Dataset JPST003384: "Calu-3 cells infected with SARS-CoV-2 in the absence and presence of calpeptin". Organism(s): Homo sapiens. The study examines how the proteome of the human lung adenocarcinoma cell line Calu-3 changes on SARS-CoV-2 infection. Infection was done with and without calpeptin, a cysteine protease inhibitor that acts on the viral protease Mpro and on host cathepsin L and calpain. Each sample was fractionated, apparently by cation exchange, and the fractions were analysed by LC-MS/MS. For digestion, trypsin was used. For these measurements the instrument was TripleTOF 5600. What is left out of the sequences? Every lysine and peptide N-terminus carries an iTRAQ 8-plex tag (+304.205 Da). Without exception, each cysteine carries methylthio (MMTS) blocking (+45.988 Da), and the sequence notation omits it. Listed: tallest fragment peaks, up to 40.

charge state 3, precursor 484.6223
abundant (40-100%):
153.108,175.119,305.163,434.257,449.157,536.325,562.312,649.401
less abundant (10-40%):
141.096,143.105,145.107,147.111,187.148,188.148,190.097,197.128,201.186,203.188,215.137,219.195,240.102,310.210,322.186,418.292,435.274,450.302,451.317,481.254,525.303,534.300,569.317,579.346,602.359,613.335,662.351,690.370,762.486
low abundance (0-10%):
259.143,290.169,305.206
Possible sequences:
- EQQILTLFR (prob. 0.99)
PTMs: only the fixed ones
Precursor mass error: +0.0 ppm
Intensity explained: 48%
Cleavages seen: 8 of 8
Protein: Endoribonuclease LACTB2 (LACTB2, Q53H82)
Residues: 221-229
Residues whose order the peaks leave open: none
Peak assignments: 434.257 [b(1)]; 649.401 [y(5)]; 175.119 [y(1)]; 536.325 [y(4)]; 562.312 [b(2)]; 305.163 [y(2)-NH3]; 690.370 [b(3)]; 197.128 [int(LT-H2O)]; 762.486 [y(6)]; 215.137 [int(LT)]; 435.274 [y(3)]; 322.186 [y(2)]